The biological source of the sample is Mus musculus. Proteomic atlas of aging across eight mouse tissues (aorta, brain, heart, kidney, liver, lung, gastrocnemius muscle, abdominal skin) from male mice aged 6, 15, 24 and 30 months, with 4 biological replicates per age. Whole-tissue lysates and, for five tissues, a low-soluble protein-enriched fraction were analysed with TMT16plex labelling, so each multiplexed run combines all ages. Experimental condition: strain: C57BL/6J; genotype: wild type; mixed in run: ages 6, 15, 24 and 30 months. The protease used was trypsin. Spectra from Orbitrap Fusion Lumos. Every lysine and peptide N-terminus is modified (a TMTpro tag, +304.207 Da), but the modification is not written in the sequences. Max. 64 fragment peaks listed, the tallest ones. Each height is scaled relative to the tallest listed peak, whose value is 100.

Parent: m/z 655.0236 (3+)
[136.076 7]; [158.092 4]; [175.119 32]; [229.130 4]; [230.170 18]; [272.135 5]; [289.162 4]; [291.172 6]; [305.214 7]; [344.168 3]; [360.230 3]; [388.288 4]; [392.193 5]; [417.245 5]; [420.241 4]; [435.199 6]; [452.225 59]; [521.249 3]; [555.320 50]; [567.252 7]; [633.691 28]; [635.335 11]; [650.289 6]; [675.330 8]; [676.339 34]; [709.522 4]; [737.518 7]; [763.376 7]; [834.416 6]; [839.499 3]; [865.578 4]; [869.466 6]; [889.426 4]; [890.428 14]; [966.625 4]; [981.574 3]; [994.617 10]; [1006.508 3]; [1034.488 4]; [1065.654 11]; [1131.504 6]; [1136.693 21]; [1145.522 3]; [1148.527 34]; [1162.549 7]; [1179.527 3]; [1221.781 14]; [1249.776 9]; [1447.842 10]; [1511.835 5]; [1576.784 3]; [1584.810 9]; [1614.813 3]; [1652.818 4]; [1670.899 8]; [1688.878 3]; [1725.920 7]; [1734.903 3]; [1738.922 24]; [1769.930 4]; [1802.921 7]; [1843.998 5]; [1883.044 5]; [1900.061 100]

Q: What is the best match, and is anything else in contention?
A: KQEAAIM(+15.99)DYNR (confident)

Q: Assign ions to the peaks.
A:
136.076 immonium Y
158.092 y1-NH3
175.119 y1
272.135 y2-NH3
289.162 y2
305.214 cleaved tag
435.199 y3-NH3
452.225 y3
567.252 y4
633.691 p-CH4SO+++
650.289 y5-CH4SO
709.522 a1
737.518 b1
763.376 y6-CH4SO
865.578 b2
966.625 a3
994.617 b3
1034.488 y9-CH4SO
1065.654 b4
1136.693 b5
1162.549 y10-CH4SO
1221.781 a6
1249.776 b6
1447.842 b8-CH4SO
1511.835 b8

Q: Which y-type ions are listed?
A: y1, y2, y3 and y4.

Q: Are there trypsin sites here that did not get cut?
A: Yes, 1: after K1.

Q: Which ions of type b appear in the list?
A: b1, b2, b3, b4, b5, b6 and b8.